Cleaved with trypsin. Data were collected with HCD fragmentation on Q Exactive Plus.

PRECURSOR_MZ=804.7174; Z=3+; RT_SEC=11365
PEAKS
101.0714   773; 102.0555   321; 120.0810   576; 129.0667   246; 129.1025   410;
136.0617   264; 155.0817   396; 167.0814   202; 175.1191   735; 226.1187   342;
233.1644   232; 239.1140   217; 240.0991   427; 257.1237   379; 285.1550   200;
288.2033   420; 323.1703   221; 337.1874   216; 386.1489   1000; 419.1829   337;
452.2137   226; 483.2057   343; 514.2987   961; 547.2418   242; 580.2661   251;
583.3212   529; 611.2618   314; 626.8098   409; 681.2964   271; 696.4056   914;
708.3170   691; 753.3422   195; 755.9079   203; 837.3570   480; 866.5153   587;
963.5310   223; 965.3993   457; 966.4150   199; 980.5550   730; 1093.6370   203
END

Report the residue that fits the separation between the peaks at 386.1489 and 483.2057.
Delta = 97.0568; match: proline (P) (residue mass 97.0528).

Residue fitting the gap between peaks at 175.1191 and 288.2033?
The spacing comes out at 113.0842. That corresponds to leucine or isoleucine (L/I), residue mass 113.0841.

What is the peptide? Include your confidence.
C(cam)PQPPQEQQQLNGLIS(ph)PELR
Probability: 98%

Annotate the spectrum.
imm Q = 101.07, imm E = 102.06, y1 = 175.12, internal-PQ = 226.12, internal-QQ = 257.12, internal-LNG = 285.16, y2 = 288.20, internal-PQP = 323.17, b3 = 386.15, internal-PPQE = 452.21, b4 = 483.21, y4 = 514.30, y5-H3PO4 = 583.32, y5 = 681.30, y6-H3PO4 = 696.41, b6 = 708.32, b7 = 837.36, y8-H3PO4 = 866.52, y9-H3PO4 = 980.56, y10-H3PO4 = 1093.64

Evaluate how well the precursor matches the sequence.
Error in ppm: 0.0 (calculated m/z 804.7174).